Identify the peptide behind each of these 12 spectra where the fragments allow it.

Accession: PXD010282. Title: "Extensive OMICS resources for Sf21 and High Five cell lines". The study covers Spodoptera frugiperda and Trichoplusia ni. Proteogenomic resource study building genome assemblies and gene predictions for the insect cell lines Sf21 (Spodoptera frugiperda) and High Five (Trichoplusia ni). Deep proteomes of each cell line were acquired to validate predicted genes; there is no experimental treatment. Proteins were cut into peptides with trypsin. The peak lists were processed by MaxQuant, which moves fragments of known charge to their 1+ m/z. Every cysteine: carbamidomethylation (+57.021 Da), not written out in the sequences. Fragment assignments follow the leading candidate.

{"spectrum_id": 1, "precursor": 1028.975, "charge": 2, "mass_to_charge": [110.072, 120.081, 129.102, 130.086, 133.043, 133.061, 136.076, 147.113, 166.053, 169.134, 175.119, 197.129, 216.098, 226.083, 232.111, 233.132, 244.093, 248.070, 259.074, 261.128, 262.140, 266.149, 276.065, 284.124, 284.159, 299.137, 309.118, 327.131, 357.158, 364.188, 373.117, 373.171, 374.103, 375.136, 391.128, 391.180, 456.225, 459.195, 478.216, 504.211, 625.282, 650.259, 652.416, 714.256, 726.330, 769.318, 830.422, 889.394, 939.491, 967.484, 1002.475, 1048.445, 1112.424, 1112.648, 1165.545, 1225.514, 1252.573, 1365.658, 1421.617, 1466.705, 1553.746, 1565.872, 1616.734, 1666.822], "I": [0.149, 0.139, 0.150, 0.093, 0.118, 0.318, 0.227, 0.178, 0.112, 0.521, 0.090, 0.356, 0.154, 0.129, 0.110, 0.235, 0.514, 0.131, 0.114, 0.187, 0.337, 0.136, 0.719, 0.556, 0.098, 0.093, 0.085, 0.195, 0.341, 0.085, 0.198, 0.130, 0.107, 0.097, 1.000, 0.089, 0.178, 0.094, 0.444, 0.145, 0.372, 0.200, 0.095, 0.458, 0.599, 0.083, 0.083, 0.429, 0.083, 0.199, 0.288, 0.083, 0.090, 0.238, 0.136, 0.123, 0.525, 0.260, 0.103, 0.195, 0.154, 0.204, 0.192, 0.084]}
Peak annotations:
m/z 147.113: y1
m/z 262.140: y2
m/z 391.180: y3
m/z 478.216: y4
m/z 625.282: y5
m/z 726.330: y6
m/z 889.394: y7
m/z 1002.475: y8
m/z 1165.545: y9
m/z 1252.573: y10
m/z 1365.658: y11
m/z 1466.705: y12
m/z 1553.746: y13
m/z 1666.822: y14
m/z 244.093: b2
m/z 391.128: b3
m/z 504.211: b4
m/z 129.102: y1-H2O
m/z 130.086: y1-NH3
m/z 373.171: y3-H2O
m/z 226.083: b2-H2O
m/z 327.131: b3-CH4SO
m/z 373.117: b3-H2O
m/z 374.103: b3-NH3
m/z 216.098: a2
m/z 233.132: internal M[+15.9949]L-CO
m/z 261.128: internal M[+15.9949]L
m/z 364.188: internal LSY
m/z 120.081: immonium F
m/z 136.076: immonium Y
ID: NEM[+15.9949]LSTLSYLYTFSEDK
Match probability: 0.99
Mods: oxidation on M3; Formula: C91H137N19O33S; Backbone bonds with an ion: 15 of 16; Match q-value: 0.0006; Source protein: SFRICE_021592 (SFRICE_021592, A0A2H1VEV3)

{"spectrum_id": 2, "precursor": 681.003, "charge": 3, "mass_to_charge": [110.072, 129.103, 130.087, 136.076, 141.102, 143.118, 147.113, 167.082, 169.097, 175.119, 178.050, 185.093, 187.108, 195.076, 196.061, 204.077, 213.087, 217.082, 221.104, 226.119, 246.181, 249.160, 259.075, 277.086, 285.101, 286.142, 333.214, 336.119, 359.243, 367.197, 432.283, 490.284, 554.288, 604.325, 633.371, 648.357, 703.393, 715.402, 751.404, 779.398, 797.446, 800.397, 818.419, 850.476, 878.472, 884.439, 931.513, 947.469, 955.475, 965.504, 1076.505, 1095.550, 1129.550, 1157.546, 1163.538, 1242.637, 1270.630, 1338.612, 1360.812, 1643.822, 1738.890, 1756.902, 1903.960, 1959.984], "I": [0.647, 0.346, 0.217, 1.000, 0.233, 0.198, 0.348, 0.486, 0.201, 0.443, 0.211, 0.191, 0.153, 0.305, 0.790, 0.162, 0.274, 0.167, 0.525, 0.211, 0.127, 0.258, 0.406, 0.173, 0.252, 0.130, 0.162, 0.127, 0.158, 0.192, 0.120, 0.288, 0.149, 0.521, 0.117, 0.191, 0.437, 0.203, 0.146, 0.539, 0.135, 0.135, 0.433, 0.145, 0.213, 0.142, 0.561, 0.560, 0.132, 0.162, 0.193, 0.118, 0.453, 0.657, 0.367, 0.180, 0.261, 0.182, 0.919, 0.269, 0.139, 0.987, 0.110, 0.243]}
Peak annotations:
m/z 175.119: y1
m/z 359.243: y3
m/z 490.284: y4
m/z 604.325: y5
m/z 703.393: y6
m/z 818.419: y7
m/z 947.469: y8
m/z 1076.505: y9
m/z 1163.538: y10
m/z 1643.822: y14
m/z 1756.902: y15
m/z 285.101: b2
m/z 554.288: b4
m/z 779.398: b6
m/z 878.472: b7
m/z 965.504: b8
m/z 1338.612: b11
m/z 1738.890: y15-H2O
m/z 221.104: b2-CH4SO
m/z 715.402: b6-CH4SO
m/z 751.404: a6
m/z 850.476: a7
m/z 110.072: immonium H
ID: M[+15.9949]HLRPQVSEEDVNMAIR
Match probability: 0.99
Mods: oxidation on M1; Formula: C84H141N27O28S2; Backbone bonds with an ion: 13 of 16; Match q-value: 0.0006; Source protein: DNA replication licensing factor MCM2 (LOC118277869, A0A2H1WC07)

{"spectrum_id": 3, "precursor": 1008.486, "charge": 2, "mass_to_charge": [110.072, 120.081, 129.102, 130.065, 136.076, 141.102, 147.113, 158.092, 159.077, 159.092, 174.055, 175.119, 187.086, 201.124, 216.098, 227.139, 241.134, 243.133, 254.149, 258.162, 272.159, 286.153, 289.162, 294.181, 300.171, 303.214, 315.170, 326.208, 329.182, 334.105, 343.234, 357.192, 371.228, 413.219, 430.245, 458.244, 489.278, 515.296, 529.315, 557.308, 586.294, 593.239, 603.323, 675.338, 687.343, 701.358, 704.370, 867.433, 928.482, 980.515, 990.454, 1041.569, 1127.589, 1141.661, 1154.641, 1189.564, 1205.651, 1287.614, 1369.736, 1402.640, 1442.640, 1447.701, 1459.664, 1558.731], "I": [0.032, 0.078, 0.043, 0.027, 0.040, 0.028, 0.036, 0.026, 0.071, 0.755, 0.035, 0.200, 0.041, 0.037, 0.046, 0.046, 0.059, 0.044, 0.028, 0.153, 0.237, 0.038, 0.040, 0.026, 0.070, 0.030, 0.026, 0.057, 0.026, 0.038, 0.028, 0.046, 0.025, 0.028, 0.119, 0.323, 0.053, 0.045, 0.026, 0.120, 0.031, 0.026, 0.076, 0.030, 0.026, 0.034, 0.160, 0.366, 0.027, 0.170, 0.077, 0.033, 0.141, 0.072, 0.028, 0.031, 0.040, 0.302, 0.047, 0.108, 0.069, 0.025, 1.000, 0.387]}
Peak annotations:
m/z 175.119: y1
m/z 289.162: y2
m/z 489.278: y4
m/z 603.323: y5
m/z 704.370: y6
m/z 867.433: y7
m/z 980.515: y8
m/z 1127.589: y9
m/z 1287.614: y10
m/z 1402.640: y11
m/z 1459.664: y12
m/z 1558.731: y13
m/z 159.077: b2
m/z 272.159: b3
m/z 458.244: b4
m/z 557.308: b5
m/z 158.092: y1-NH3
m/z 586.294: y5-NH3
m/z 687.343: y6-NH3
m/z 1442.640: y12-NH3
m/z 254.149: b3-H2O
m/z 430.245: a4
m/z 529.315: a5
m/z 201.124: internal SL
m/z 216.098: internal TN
m/z 258.162: internal WV-CO
m/z 286.153: internal WV
m/z 300.171: internal LW
m/z 357.192: internal GLW
m/z 120.081: immonium F
m/z 136.076: immonium Y
m/z 159.092: immonium W
ID: TGLWVGDCFIYTNSLNR
Match probability: 0.99
Mods: only the fixed ones; Formula: C90H134N24O27S; Backbone bonds with an ion: 14 of 16; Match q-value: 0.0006

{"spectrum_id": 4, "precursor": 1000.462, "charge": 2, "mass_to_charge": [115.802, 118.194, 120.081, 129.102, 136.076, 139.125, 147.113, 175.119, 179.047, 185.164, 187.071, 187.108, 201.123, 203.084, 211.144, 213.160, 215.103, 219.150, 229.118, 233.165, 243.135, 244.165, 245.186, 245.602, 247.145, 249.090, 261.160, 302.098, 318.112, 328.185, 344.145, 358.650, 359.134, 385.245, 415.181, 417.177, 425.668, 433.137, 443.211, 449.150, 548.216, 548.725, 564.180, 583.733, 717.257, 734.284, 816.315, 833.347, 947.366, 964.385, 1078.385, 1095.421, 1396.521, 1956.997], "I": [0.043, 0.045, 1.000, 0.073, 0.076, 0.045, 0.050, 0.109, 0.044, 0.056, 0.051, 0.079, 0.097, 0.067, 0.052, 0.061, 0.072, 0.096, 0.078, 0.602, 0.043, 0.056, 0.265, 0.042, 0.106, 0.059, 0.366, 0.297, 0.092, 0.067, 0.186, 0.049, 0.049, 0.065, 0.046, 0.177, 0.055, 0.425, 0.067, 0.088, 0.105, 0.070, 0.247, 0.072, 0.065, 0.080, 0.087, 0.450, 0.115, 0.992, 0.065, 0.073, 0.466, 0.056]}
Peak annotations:
m/z 245.186: y2
m/z 249.090: b2
m/z 734.284: b6
m/z 833.347: b7
m/z 964.385: b8
m/z 1095.421: b9
m/z 1396.521: b12
m/z 359.134: b3-H2O
m/z 717.257: b6-NH3
m/z 816.315: b7-NH3
m/z 947.366: b8-NH3
m/z 185.164: internal IV-CO
m/z 187.071: internal AD
m/z 201.123: internal DI-CO
m/z 203.084: internal MA
m/z 213.160: internal IV
m/z 219.150: internal VF-CO
m/z 229.118: internal DI
m/z 233.165: internal FL-CO
m/z 247.145: internal VF
m/z 261.160: internal FL
m/z 302.098: internal ADD
m/z 318.112: internal MAD
m/z 328.185: internal DIV
m/z 344.145: internal DDI
m/z 415.181: internal ADDI
m/z 433.137: internal MADD
m/z 443.211: internal DDIV
m/z 449.150: internal MMAD
m/z 120.081: immonium F
ID: M[+15.9949]TQDNQVMMADDIVFLI
Match probability: 0.90
Mods: oxidation on M1; Formula: C85H138N20O29S3; Backbone bonds with an ion: 7 of 16; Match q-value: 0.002

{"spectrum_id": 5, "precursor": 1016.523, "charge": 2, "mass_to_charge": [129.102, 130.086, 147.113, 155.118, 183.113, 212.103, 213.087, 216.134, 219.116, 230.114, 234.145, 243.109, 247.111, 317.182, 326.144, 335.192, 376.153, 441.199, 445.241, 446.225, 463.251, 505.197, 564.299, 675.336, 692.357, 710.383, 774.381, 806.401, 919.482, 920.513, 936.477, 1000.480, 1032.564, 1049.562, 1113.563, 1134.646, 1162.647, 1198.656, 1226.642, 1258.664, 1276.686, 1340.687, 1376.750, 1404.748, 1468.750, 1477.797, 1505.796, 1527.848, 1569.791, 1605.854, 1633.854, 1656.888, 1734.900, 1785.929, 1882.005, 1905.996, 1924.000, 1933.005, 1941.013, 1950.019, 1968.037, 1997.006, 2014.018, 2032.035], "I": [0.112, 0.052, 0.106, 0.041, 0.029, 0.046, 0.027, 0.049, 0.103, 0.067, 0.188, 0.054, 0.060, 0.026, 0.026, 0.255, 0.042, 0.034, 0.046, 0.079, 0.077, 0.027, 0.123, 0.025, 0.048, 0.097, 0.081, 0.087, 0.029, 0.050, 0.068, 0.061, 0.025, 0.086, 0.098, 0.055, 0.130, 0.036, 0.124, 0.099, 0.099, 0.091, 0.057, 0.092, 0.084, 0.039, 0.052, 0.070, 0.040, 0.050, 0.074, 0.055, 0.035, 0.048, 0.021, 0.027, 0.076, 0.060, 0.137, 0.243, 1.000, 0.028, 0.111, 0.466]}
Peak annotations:
m/z 147.113: y1
m/z 692.357: y6
m/z 806.401: y7
m/z 919.482: y8
m/z 1032.564: y9
m/z 1000.480: b9
m/z 1113.563: b10
m/z 1226.642: b11
m/z 1340.687: b12
m/z 129.102: y1-H2O
m/z 130.086: y1-NH3
m/z 2032.035: prec
ID: KLSGEELDQLLNSLTDEK
Match probability: 0.90
Mods: none; Formula: C86H146N22O34; Backbone bonds with an ion: 5 of 17; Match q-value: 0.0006; Source protein: SFRICE_003831 (SFRICE_003831, A0A2H1WB19)

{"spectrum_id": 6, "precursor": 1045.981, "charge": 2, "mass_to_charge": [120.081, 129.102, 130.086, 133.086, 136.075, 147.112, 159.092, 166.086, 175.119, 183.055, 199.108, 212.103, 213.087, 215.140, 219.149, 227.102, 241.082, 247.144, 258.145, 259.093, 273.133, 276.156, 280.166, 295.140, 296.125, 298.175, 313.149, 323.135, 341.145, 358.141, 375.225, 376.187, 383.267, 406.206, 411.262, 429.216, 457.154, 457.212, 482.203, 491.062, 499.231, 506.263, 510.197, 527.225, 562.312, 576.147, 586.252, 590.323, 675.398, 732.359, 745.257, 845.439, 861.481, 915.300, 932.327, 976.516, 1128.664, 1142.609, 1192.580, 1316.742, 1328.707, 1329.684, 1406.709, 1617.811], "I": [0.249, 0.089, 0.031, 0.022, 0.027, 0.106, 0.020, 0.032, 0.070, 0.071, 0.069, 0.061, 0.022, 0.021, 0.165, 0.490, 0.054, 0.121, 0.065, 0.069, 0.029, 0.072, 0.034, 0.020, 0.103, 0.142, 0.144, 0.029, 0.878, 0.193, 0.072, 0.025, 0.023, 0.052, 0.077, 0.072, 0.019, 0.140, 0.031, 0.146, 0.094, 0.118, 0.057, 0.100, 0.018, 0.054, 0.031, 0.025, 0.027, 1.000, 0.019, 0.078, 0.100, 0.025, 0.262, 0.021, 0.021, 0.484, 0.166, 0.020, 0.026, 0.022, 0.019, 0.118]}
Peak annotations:
m/z 147.112: y1
m/z 276.156: y2
m/z 375.225: y3
m/z 506.263: y4
m/z 732.359: y6
m/z 845.439: y7
m/z 1142.609: y10
m/z 1328.707: y11
m/z 129.102: y1-H2O
m/z 130.086: y1-NH3
m/z 258.145: y2-H2O
m/z 745.257: b6-H2O
m/z 932.327: b7-NH3
m/z 280.166: internal PSL-H2O
m/z 298.175: internal PSL
m/z 323.135: internal PEN-H2O
m/z 341.145: internal PEN
m/z 358.141: internal PEM
m/z 411.262: internal PSLI
m/z 457.212: internal PEMV
m/z 527.225: internal PENW
m/z 586.252: internal PEMVE
m/z 120.081: immonium F
m/z 159.092: immonium W
ID: CDFPENWPSLIPEMVEK
Match probability: 0.99
Mods: only the fixed ones; Formula: C94H139N21O29S2; Backbone bonds with an ion: 8 of 16; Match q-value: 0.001

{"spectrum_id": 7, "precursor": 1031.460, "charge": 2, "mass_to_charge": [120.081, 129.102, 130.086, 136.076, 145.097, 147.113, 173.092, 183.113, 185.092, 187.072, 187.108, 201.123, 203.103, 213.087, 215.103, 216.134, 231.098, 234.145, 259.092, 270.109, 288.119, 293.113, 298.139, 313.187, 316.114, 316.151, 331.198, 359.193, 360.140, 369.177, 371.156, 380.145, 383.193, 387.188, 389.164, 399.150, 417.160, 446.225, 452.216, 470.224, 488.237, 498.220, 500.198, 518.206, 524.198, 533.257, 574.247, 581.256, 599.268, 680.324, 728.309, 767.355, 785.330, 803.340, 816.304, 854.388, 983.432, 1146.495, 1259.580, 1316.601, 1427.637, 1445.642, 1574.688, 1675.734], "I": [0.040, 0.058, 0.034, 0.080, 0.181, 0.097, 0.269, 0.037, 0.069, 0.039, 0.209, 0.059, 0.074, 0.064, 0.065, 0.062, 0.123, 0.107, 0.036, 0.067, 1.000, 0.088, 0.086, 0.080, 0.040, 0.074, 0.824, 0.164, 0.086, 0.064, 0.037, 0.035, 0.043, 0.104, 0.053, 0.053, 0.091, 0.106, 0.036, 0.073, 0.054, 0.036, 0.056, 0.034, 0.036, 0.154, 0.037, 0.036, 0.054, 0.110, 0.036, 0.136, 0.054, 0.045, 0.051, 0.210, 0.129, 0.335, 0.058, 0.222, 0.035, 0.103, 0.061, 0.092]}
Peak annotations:
m/z 147.113: y1
m/z 234.145: y2
m/z 331.198: y3
m/z 446.225: y4
m/z 533.257: y5
m/z 680.324: y6
m/z 767.355: y7
m/z 854.388: y8
m/z 983.432: y9
m/z 1146.495: y10
m/z 1259.580: y11
m/z 1316.601: y12
m/z 1445.642: y13
m/z 1574.688: y14
m/z 1675.734: y15
m/z 173.092: b2
m/z 288.119: b3
m/z 387.188: b4
m/z 488.237: b5
m/z 803.340: b8
m/z 129.102: y1-H2O
m/z 130.086: y1-NH3
m/z 216.134: y2-H2O
m/z 313.187: y3-H2O
m/z 1427.637: y13-H2O
m/z 270.109: b3-H2O
m/z 369.177: b4-H2O
m/z 470.224: b5-H2O
m/z 599.268: b6-H2O
m/z 728.309: b7-H2O
m/z 785.330: b8-H2O
m/z 145.097: a2
m/z 359.193: a4
m/z 183.113: internal VT-H2O
m/z 185.092: internal PS
m/z 187.072: internal AD
m/z 187.108: internal DV-CO
m/z 201.123: internal VT
m/z 203.103: internal TE-CO
m/z 213.087: internal DP
m/z 215.103: internal DV
m/z 231.098: internal TE
m/z 259.092: internal EE
m/z 293.113: internal YE
m/z 298.139: internal DVT-H2O
m/z 316.114: internal EEG
m/z 316.151: internal DVT
m/z 360.140: internal TEE
m/z 380.145: internal YES
m/z 417.160: internal TEEG
m/z 120.081: immonium F
m/z 136.076: immonium Y
ID: TADVTEEGIYESSFSDPSK
Match probability: 0.99
Mods: none; Formula: C88H132N20O37; Backbone bonds with an ion: 17 of 18; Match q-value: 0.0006; Source protein: Acyl-coenzyme A oxidase (LOC118266912, A0A9R0D114)

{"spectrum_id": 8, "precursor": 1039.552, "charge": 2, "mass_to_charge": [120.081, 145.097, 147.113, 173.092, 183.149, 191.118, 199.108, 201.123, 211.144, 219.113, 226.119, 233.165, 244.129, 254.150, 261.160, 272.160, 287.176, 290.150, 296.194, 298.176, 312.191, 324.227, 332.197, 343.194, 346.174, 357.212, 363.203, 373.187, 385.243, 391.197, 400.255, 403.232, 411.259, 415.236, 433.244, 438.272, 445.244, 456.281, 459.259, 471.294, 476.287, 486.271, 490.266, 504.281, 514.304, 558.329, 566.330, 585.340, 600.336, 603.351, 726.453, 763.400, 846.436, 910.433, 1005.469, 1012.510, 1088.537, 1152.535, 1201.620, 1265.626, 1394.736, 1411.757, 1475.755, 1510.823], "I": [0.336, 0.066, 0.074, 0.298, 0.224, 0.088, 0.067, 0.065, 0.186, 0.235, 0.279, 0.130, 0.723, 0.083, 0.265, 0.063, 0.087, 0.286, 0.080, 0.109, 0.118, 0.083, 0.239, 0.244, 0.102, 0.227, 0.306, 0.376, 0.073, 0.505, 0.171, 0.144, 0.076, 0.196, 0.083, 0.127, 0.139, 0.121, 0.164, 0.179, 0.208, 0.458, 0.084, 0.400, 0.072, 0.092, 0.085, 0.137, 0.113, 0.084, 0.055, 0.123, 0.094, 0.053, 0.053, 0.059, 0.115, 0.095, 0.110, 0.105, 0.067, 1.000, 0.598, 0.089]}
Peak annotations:
m/z 147.113: y1
m/z 400.255: y4
m/z 471.294: y5
m/z 600.336: y6
m/z 763.400: y7
m/z 910.433: y8
m/z 1152.535: y10
m/z 1265.626: y11
m/z 1475.755: y13
m/z 173.092: b2
m/z 244.129: b3
m/z 391.197: b4
m/z 504.281: b5
m/z 603.351: b6
m/z 846.436: y8-CH4SO
m/z 1088.537: y10-CH4SO
m/z 1201.620: y11-CH4SO
m/z 1411.757: y13-CH4SO
m/z 1510.823: y14-CH4SO
m/z 226.119: b3-H2O
m/z 373.187: b4-H2O
m/z 486.271: b5-H2O
m/z 585.340: b6-H2O
m/z 145.097: a2
m/z 363.203: a4
m/z 476.287: a5
m/z 183.149: internal PI-CO
m/z 191.118: internal AF-CO
m/z 211.144: internal PI
m/z 219.113: internal AF
m/z 233.165: internal FL-CO
m/z 254.150: internal GPV
m/z 261.160: internal FL
m/z 290.150: internal AAF
m/z 324.227: internal PIL
m/z 332.197: internal AFL
m/z 403.232: internal AAFL
m/z 438.272: internal PILN
m/z 566.330: internal PILNQ
m/z 120.081: immonium F
ID: TAAFLVPILNQM[+15.9949]YEAGPVK
Match probability: 0.99
Mods: oxidation on M12; Formula: C96H152N22O27S; Backbone bonds with an ion: 13 of 18; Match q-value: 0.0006

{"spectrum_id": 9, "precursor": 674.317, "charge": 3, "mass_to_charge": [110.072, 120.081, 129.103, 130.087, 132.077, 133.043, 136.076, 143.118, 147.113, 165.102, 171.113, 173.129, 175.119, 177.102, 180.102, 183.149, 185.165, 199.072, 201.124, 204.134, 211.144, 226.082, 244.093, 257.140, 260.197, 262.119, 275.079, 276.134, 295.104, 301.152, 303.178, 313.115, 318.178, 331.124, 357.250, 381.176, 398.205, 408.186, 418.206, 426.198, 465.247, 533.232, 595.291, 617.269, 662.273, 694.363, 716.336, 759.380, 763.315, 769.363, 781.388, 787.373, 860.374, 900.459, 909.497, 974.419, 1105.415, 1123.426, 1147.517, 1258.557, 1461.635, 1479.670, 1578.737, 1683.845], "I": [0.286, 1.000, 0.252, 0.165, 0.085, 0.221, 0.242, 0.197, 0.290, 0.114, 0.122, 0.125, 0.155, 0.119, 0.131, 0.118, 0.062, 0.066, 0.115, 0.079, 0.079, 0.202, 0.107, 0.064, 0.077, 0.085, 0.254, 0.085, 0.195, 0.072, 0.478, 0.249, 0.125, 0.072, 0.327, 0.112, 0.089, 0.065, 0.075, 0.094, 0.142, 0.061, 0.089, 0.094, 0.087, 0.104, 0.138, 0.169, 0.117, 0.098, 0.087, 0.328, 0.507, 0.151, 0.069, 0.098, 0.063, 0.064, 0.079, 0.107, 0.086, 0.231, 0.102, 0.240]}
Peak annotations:
m/z 175.119: y1
m/z 303.178: y2
m/z 418.206: y3
m/z 533.232: y4
m/z 662.273: y5
m/z 763.315: y6
m/z 860.374: y7
m/z 974.419: y8
m/z 617.269: b6
m/z 716.336: b7
m/z 787.373: b8
m/z 900.459: b9
m/z 769.363: b8-H2O
m/z 759.380: a8
m/z 110.072: immonium H
m/z 120.081: immonium F
m/z 136.076: immonium Y
ID: TGHTGYVALFNPTEDDQR
Match probability: 0.99
Mods: none; Formula: C87H129N25O31; Backbone bonds with an ion: 12 of 17; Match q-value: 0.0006

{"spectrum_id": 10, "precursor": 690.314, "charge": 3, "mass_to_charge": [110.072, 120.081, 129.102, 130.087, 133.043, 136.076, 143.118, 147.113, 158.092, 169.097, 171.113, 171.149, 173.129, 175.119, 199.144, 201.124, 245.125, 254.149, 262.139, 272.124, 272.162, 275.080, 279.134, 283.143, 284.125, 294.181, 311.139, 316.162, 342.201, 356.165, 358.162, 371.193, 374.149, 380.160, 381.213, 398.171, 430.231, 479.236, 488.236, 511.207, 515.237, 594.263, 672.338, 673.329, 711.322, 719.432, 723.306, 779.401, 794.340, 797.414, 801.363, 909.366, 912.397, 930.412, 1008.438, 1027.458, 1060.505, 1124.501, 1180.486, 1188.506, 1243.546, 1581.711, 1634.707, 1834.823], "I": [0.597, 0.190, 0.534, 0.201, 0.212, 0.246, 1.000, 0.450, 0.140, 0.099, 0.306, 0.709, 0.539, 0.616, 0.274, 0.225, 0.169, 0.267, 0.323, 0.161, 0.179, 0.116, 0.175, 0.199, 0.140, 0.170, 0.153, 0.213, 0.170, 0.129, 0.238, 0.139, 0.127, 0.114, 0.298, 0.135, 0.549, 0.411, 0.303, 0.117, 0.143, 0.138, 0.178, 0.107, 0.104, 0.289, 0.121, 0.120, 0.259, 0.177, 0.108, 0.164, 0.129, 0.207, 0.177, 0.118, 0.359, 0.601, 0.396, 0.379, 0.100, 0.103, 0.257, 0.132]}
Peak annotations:
m/z 175.119: y1
m/z 1188.506: y10
m/z 171.113: b2
m/z 272.162: b3
m/z 158.092: y1-NH3
m/z 1124.501: y10-CH4SO
m/z 1634.707: y14-CH4SO
m/z 1834.823: y16-CH4SO
m/z 254.149: b3-H2O
m/z 143.118: a2
m/z 374.149: internal VNC
m/z 511.207: internal NCVH
m/z 110.072: immonium H
m/z 133.043: immonium C(cam)
m/z 136.076: immonium Y
ID: GITVNCVHPGYVM[+15.9949]SDM[+15.9949]TR
Match probability: 0.60

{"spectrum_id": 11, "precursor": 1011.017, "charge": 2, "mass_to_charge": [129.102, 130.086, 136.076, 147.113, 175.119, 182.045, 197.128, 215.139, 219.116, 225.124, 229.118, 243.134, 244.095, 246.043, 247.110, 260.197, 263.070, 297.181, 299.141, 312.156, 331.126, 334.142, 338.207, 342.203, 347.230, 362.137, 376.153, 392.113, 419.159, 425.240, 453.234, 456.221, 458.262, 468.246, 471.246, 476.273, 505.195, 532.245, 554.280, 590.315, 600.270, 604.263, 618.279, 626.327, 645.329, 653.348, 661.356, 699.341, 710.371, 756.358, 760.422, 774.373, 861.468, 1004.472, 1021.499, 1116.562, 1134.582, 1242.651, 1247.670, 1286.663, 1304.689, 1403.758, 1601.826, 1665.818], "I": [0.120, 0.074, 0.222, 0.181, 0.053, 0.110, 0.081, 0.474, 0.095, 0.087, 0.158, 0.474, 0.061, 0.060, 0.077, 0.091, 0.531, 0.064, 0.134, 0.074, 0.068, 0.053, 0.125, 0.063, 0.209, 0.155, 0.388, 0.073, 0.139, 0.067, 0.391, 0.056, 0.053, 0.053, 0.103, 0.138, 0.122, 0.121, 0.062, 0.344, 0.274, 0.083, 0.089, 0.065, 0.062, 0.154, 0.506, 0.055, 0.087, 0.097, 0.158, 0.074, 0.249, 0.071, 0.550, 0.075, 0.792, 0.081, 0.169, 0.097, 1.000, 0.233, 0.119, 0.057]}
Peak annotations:
m/z 147.113: y1
m/z 260.197: y2
m/z 347.230: y3
m/z 476.273: y4
m/z 590.315: y5
m/z 661.356: y6
m/z 760.422: y7
m/z 861.468: y8
m/z 1021.499: y9
m/z 1134.582: y10
m/z 1247.670: y11
m/z 1304.689: y12
m/z 1403.758: y13
m/z 1665.818: y15
m/z 243.134: b2
m/z 471.246: b4
m/z 618.279: b5
m/z 774.373: b7
m/z 129.102: y1-H2O
m/z 130.086: y1-NH3
m/z 458.262: y4-H2O
m/z 1004.472: y9-NH3
m/z 1601.826: y15-CH4SO
m/z 225.124: b2-H2O
m/z 338.207: b3-H2O
m/z 453.234: b4-H2O
m/z 554.280: b5-CH4SO
m/z 600.270: b5-H2O
m/z 653.348: b6-CH4SO
m/z 699.341: b6-H2O
m/z 710.371: b7-CH4SO
m/z 756.358: b7-H2O
m/z 215.139: a2
m/z 219.116: internal M[+15.9949]V-CO
m/z 229.118: internal ID
m/z 244.095: internal NE
m/z 247.110: internal M[+15.9949]V
m/z 263.070: internal DM[+15.9949]
m/z 331.126: internal NES
m/z 342.203: internal LID
m/z 362.137: internal DM[+15.9949]V
m/z 376.153: internal IDM[+15.9949]
m/z 419.159: internal DM[+15.9949]VG
ID: ELIDM[+15.9949]VGILCTVANESLK
Match probability: 0.99
Mods: oxidation on M5; Formula: C86H149N21O30S2; Backbone bonds with an ion: 16 of 17; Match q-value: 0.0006

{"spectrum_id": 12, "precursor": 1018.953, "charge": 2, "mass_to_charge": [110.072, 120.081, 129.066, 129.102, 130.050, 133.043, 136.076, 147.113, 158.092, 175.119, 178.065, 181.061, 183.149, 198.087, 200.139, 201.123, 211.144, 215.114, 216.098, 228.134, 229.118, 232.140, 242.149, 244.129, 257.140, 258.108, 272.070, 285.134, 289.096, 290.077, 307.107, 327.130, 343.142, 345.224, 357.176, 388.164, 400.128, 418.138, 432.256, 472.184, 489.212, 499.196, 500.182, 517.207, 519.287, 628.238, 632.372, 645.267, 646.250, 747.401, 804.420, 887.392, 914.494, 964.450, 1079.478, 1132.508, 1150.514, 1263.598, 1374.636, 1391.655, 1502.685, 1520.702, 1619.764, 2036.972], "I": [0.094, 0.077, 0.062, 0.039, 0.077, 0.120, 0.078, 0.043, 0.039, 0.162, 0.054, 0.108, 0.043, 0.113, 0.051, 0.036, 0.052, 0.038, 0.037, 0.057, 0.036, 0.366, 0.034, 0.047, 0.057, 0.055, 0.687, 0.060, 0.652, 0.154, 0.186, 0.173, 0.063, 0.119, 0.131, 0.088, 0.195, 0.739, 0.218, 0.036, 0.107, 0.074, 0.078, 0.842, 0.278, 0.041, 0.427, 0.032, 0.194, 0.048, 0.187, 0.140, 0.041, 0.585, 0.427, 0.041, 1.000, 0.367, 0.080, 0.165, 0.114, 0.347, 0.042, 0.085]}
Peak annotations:
m/z 175.119: y1
m/z 232.140: y2
m/z 345.224: y3
m/z 432.256: y4
m/z 519.287: y5
m/z 632.372: y6
m/z 747.401: y7
m/z 804.420: y8
m/z 964.450: y9
m/z 1079.478: y10
m/z 1150.514: y11
m/z 1263.598: y12
m/z 1391.655: y13
m/z 1520.702: y14
m/z 1619.764: y15
m/z 130.050: b1
m/z 290.077: b2
m/z 418.138: b3
m/z 517.207: b4
m/z 646.250: b5
m/z 887.392: b7
m/z 158.092: y1-NH3
m/z 215.114: y2-NH3
m/z 1132.508: y11-H2O
m/z 1374.636: y13-NH3
m/z 1502.685: y14-H2O
m/z 272.070: b2-H2O
m/z 400.128: b3-H2O
m/z 499.196: b4-H2O
m/z 500.182: b4-NH3
m/z 628.238: b5-H2O
m/z 489.212: a4
m/z 200.139: internal QV-CO
m/z 201.123: internal LS
m/z 228.134: internal QV
m/z 229.118: internal VE
m/z 242.149: internal QI
m/z 258.108: internal EQ
m/z 289.096: internal CQ
m/z 357.176: internal QVE
m/z 388.164: internal CQV
m/z 133.043: immonium C(cam)
ID: [+42.0106]-SCQVEQIADCGDLSSLGR
Match probability: 0.99
Mods: acetylation on the N-terminus; Formula: C80H133N25O33S2; Backbone bonds with an ion: 17 of 17; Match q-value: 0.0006; Source protein: Rab3 GTPase-activating protein regulatory subunit isoform X1 (LOC118281585, A0A9R0EU52)